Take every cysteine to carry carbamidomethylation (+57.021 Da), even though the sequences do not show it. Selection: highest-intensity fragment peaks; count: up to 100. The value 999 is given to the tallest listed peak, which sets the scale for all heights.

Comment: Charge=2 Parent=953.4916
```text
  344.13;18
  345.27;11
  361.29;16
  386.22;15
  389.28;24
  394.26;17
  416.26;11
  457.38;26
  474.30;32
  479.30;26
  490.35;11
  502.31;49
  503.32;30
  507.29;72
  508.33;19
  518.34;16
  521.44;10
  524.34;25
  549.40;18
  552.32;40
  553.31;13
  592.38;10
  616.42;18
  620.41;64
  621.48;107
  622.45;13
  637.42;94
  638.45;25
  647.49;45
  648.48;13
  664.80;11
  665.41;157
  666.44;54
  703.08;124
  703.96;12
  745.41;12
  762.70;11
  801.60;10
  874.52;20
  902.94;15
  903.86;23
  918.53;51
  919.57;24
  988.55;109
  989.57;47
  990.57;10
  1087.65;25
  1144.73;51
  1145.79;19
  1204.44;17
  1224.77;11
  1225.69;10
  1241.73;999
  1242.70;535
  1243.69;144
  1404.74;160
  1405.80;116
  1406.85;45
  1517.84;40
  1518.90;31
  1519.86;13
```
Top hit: AFGLLYPGVNEELEQAR 99%
Mods: none; Matched intensity: 77%; Bonds covered: 8 of 16; Protein match: Uncharacterized protein (mhp493, Q600G2); Location: 494-510; Species: Mesomycoplasma hyopneumoniae; Residues the ladder does not order: A1-L4, P7-G8, E14-R17
Explained peaks: b(4) = 389.28, a(5) = 474.30, b(5) = 502.31, y(4) = 503.32, y(5) = 616.42, y(11)²⁺ = 621.48, a(6) = 637.42, b(6)-H2O = 647.49, b(6)-H2O+i = 648.48, b(6) = 665.41, b(6)+i = 666.44, y(12)²⁺ = 703.08, y(7) = 874.52, b(9) = 918.53, b(9)+i = 919.57, y(8) = 988.55, y(8)+i = 989.57, y(9) = 1087.65, y(11) = 1241.73, y(11)+i = 1242.70, y(12) = 1404.74, y(12)+i = 1405.80, y(13) = 1517.84, y(13)+i = 1518.90

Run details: The study's record names Mesomycoplasma hyopneumoniae 232 and Mycoplasma feriruminatoris. Recorded for this sample: strain: 232; material: cells; medium: Hayflick medium without glucose with 0.5% sodium pyruvate; time: 48 h growth. Proteolytic enzyme: trypsin. The mass spectrometer used was LTQ Orbitrap Velos, with CID as the fragmentation method. MS2 resolution: low (0.5 m/z tolerance).